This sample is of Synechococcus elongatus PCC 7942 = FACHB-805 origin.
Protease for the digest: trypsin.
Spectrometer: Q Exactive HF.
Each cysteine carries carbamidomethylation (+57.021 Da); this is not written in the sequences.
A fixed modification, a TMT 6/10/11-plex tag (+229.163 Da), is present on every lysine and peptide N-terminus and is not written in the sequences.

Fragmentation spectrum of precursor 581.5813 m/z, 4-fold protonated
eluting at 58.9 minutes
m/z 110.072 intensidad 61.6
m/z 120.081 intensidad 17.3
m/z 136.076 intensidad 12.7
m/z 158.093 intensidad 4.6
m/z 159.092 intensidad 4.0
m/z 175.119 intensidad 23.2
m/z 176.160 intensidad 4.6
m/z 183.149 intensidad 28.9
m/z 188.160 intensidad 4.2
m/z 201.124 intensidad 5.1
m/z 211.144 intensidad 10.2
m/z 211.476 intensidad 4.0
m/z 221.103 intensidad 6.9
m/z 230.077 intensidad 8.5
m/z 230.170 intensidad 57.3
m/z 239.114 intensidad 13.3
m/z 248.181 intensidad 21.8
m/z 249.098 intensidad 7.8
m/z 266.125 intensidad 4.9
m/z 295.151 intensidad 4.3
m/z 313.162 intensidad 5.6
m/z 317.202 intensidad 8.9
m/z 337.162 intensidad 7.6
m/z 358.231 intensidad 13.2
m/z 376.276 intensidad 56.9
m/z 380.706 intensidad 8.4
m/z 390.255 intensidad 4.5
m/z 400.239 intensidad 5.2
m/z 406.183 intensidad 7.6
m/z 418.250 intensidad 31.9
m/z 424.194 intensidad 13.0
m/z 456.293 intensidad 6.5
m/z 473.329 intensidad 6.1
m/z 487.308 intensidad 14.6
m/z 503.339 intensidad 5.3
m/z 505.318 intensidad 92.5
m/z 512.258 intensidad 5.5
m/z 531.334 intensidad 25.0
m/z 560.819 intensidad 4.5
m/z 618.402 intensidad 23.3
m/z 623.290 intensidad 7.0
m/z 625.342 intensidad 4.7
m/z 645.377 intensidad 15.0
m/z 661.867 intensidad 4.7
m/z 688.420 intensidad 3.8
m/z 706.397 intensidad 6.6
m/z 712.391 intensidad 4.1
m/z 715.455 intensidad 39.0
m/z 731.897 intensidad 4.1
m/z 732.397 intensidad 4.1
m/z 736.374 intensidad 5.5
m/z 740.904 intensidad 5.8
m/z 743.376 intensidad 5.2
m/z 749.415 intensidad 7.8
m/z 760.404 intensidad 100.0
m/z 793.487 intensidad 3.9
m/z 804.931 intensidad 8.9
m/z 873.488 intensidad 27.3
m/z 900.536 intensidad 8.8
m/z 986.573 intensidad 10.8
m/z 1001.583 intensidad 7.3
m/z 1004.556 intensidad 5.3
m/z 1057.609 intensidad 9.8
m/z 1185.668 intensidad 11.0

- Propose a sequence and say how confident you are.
  STLNDLLAQHTGQPLEK [near certain]

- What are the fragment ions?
  y1 at 376.28; y2 at 505.32; y3 at 618.40; y4 at 715.46; y4 2+ at 358.23; y6 at 900.54; y7 at 1001.58; b1 at 317.20; b2 at 418.25; b3 at 531.33; b4 at 645.38; b5 at 760.40; b6 at 873.49; b7 at 986.57; b8 at 1057.61; b9 at 1185.67; b10 2+ at 661.87; b11 2+ at 712.39; b12 2+ at 740.90; b13 2+ at 804.93; y2-H2O at 487.31; y8-H2O 2+ at 560.82; y9-NH3 2+ at 625.34; b2-H2O at 400.24; b5-NH3 at 743.38; b12-H2O 2+ at 731.90; a2 at 390.26; a3 at 503.34; internal PL-CO at 183.15; internal PL at 211.14; internal HT-H2O at 221.10; internal ND at 230.08; internal HT at 239.11; internal QH at 266.13; internal AQH at 337.16; internal QHTG at 424.19; imm H at 110.07; whole tag at 230.17; b12-H2O 2+ M+1 at 732.40

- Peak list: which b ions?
  b1, b2, b3, b4, b5, b6, b7, b8, b9, b10, b11, b12 and b13.

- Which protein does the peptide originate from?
  ATP-dependent Clp protease proteolytic subunit 2 (clpP2, O34125), residues 182 to 198.

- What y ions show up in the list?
  y1, y2, y3, y4, y6 and y7.

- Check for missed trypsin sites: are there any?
  Count: 0.